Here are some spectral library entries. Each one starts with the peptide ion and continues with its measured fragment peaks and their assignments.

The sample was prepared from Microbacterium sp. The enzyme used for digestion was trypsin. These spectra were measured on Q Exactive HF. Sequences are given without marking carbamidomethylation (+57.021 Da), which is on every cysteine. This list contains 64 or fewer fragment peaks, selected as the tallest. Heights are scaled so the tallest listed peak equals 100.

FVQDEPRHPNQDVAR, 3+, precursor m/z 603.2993
'175.119' '9' "y1"
'213.176' '8'
'219.149' '100' "a2"
'244.091' '7' "internal-QD"
'247.143' '19' "b2"
'345.223' '27' "y3"
'588.302' '5' "y5"
'595.315' '29' "y10++"
'660.330' '6'
'702.354' '5' "y6"
'717.347' '21' "y12++"
'772.873' '8' "b13-H2O++"
'781.379' '25' "y13++"
'799.408' '10' "y7"
'936.459' '6' "y8"
How sure: 99%

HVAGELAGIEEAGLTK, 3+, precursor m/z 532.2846
'110.072' '16' "imm. H"
'143.118' '18' "internal-VA-CO"
'171.114' '12' "internal-VA"
'209.139' '17' "a2"
'215.138' '11' "internal-LT"
'237.135' '15' "b2"
'248.160' '16' "y2"
'254.150' '50'
'272.160' '16'
'343.197' '17'
'369.140' '11'
'418.264' '14' "y4"
'461.247' '19'
'489.300' '17' "y5"
'494.234' '44' "b5"
'559.353' '13'
'562.681' '12'
'574.328' '56'
'607.315' '75' "b6"
'608.329' '12'
'618.347' '20' "y6"
'721.396' '100'
'735.379' '39' "b8"
'747.386' '84' "y7"
'792.440' '100'
'905.510' '13'
'917.478' '13' "y9"
How sure: 99%